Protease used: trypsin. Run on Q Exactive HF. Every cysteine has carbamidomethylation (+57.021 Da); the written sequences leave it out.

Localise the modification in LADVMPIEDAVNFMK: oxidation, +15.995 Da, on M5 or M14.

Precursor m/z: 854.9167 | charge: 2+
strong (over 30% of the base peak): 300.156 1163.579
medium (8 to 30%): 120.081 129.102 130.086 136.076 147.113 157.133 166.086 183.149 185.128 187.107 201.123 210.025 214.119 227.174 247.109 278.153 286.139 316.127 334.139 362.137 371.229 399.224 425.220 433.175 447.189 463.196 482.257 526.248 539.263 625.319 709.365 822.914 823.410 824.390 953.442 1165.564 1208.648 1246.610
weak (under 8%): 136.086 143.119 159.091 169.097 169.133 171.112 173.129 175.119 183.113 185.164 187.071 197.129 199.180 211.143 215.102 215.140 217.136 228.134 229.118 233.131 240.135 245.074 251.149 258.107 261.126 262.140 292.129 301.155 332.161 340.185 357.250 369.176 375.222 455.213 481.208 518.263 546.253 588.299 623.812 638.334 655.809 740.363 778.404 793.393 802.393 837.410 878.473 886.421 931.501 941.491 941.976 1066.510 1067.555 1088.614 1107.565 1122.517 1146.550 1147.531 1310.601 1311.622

It is on M5, making the peptide LADVM(+15.99)PIEDAVNFMK. It is M5, and not M14, that fits y_4 at 539.263, y_8 at 953.442 and y_10 at 1163.579.

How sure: secure, 99%
Assigned peaks: Imm-F = 120.081; y_1-H2O = 129.102; y_1-NH3 = 130.086; y_1 = 147.113; a_2 = 157.133; b_2 = 185.128; y_2-NH3 = 261.126; y_2 = 278.153; int ADV = 286.139; b_3 = 300.156; int PIE = 340.185; int DVM(+15.99) = 362.137; a_4 = 371.229; b_4 = 399.224; y_3 = 425.220; int ADVM(+15.99) = 433.175; int PIED = 455.213; b_5-CH4SO = 482.257; a_5 = 518.263; int PIEDA = 526.248; y_4 = 539.263; b_5 = 546.253; y_11-CH4SO²⁺ = 623.812; int PIEDAV = 625.319; y_5 = 638.334; y_11²⁺ = 655.809; y_6 = 709.365; prec-CH4SO²⁺ = 822.914; prec-CH4SO²⁺ isotope = 823.410; y_7 = 824.390; y_8 = 953.442; y_9 = 1066.510; y_10-NH3 = 1146.550; y_10 = 1163.579; y_11-CH4SO = 1246.610; y_11 = 1310.601